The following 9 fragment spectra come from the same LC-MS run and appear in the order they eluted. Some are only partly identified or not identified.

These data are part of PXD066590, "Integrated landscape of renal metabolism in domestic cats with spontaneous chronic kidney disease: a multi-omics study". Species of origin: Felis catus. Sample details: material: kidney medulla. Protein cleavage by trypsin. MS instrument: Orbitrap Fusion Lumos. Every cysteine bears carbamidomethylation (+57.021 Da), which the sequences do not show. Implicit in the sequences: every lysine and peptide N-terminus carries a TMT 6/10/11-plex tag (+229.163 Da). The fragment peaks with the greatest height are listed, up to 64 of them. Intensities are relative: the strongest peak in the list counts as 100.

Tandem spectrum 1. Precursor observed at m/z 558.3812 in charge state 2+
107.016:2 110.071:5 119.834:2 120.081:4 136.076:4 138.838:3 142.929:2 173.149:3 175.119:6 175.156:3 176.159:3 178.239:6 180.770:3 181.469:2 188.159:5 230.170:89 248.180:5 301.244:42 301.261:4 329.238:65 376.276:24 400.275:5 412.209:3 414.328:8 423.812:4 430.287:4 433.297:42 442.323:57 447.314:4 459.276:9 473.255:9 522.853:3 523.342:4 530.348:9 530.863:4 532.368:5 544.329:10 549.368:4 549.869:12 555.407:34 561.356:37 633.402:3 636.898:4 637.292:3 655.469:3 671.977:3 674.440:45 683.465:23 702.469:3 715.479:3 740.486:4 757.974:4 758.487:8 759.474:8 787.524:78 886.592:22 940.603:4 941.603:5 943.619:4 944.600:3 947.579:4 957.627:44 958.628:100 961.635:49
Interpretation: no peptide assigned

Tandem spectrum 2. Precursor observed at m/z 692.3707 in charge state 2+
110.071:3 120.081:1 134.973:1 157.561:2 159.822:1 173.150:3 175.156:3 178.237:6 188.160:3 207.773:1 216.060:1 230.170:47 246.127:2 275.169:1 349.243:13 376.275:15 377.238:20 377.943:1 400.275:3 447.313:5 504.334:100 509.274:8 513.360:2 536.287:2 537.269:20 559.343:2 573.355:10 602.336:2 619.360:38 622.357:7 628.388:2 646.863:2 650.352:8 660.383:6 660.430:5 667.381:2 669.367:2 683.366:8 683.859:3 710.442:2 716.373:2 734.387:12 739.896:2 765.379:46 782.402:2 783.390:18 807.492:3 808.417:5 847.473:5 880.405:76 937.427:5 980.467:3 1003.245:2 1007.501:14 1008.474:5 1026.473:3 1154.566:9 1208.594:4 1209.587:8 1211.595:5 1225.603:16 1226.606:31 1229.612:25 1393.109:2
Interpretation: unassigned

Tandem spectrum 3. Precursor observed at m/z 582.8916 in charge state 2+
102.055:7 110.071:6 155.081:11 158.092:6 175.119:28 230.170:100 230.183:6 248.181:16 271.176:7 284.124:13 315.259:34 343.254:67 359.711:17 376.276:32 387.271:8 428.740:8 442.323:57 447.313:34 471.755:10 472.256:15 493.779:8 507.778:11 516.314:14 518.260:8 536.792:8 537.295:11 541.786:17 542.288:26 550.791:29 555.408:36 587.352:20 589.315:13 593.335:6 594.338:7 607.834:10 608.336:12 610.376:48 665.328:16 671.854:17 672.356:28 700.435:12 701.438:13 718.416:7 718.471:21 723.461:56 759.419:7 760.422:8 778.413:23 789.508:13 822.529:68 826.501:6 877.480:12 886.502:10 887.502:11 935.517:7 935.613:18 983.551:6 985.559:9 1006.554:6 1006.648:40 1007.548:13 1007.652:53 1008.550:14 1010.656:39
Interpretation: none found

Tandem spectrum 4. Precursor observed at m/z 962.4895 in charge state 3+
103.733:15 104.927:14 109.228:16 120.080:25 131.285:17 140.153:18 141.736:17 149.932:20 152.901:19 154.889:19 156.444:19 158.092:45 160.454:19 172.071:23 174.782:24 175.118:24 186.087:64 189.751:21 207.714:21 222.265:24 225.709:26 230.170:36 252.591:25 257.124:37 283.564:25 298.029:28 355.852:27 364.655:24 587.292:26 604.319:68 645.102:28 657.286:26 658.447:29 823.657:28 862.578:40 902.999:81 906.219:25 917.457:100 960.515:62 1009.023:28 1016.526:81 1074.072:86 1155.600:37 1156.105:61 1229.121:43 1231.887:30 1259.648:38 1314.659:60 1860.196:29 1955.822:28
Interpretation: unidentified

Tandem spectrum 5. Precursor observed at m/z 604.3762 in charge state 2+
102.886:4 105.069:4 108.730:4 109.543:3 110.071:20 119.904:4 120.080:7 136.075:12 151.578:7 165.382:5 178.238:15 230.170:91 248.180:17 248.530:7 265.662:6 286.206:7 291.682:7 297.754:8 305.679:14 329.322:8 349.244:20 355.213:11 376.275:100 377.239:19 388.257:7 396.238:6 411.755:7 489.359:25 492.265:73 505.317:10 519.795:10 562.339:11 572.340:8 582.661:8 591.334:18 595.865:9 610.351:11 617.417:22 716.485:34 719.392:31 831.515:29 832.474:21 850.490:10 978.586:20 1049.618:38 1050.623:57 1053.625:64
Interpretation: not identified

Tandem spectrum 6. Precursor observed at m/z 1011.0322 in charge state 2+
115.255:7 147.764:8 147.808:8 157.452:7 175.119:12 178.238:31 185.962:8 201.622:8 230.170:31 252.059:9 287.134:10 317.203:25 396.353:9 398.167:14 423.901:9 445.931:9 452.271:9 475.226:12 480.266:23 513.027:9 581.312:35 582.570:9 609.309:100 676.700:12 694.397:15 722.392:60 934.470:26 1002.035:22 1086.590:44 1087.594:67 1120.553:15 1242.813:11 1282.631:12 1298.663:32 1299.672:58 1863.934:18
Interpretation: unknown

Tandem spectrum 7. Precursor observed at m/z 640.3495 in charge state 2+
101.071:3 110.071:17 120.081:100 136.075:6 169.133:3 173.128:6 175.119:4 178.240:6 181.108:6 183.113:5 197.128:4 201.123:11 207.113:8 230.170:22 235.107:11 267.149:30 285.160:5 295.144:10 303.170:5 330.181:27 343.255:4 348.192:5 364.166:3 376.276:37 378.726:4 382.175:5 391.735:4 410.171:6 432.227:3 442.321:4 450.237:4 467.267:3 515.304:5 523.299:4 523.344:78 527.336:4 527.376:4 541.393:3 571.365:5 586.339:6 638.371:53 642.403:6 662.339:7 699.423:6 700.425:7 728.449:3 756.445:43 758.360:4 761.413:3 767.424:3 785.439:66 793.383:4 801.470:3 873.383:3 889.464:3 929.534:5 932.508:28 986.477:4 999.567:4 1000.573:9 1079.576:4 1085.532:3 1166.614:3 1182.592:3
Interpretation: no reliable match

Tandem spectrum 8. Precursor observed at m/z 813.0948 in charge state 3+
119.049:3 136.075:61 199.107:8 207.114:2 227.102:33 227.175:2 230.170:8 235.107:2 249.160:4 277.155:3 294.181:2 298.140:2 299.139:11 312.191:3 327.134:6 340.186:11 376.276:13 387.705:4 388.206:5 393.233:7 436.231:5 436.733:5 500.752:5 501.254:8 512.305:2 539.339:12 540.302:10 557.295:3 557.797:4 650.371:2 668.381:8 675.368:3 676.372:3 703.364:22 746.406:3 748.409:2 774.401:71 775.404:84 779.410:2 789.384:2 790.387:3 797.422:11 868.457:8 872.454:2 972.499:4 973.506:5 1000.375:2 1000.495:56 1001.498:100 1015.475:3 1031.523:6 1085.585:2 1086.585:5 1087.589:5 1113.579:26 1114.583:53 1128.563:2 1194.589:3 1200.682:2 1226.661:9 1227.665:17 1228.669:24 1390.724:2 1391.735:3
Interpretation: no confident match

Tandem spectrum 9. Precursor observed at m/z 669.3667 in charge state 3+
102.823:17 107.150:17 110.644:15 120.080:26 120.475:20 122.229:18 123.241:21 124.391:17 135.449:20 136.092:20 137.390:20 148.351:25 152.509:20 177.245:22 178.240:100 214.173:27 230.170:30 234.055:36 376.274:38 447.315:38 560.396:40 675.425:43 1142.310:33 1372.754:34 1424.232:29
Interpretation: not identified